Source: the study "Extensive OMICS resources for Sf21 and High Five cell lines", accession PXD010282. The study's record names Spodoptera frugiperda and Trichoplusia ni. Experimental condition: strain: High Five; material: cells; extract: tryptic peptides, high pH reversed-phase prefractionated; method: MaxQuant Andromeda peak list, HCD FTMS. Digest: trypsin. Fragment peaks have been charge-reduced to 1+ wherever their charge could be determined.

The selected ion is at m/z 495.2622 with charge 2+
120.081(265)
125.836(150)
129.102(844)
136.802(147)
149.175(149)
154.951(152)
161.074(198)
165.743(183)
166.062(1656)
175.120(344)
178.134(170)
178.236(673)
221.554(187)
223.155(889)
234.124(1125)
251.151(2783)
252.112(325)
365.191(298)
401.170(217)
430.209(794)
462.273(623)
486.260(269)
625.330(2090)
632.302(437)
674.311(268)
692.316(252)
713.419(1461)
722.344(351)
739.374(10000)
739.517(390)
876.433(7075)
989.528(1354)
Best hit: IHNYSLSR
How sure: 99%
Monoisotopic mass: 988.5090 Da
Matched intensity: 69%
Bonds covered: 4 of 7
Order not fixed by the main ion series: Y4-S7
Peak identities: 175.120 (y1), 625.330 (y5), 739.374 (y6), 876.433 (y7), 251.151 (b2), 365.191 (b3), 722.344 (y6-NH3), 430.209 (y7-NH3++), 223.155 (a2), 486.260 (parent-H2O++)